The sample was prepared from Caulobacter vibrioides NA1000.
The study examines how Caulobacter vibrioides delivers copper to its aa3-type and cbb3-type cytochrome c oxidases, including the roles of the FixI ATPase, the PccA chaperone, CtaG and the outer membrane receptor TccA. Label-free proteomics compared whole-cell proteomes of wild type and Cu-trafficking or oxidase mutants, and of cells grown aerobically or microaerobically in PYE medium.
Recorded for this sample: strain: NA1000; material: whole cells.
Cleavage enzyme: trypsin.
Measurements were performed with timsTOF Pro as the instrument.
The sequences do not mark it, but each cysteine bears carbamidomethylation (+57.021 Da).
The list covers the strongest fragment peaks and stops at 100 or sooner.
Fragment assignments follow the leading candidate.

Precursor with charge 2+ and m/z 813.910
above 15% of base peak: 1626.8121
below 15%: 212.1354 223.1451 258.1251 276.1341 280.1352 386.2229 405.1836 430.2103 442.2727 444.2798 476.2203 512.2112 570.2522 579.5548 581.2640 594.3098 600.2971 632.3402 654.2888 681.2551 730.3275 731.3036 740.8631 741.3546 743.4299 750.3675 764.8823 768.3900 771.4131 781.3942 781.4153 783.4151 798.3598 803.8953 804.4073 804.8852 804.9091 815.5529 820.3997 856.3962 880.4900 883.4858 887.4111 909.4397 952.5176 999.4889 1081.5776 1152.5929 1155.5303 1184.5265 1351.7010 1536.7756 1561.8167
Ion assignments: 444.2798 -> y4, 743.4299 -> y7, 880.4900 -> y8, 1351.7010 -> y13, 276.1341 -> b2, 405.1836 -> b3, 476.2203 -> b4, 740.8631 -> b14^2, 258.1251 -> b2-H2O, 820.3997 -> b8-CH4SO, 804.9091 -> precursor-H2O^2, 1626.8121 -> precursor
Possible peptides: {"M[+15.9949]KEAAEAHLGEPVTK": 0.90}
Chemical formula: C69H115N19O24S; Calculated monoisotopic mass: 1625.8083 Da; Intensity explained: 61%; Source protein: Chaperone protein DnaK (dnaK, P20442); Position in protein: 123-137; Neutral mass: 1625.805 Da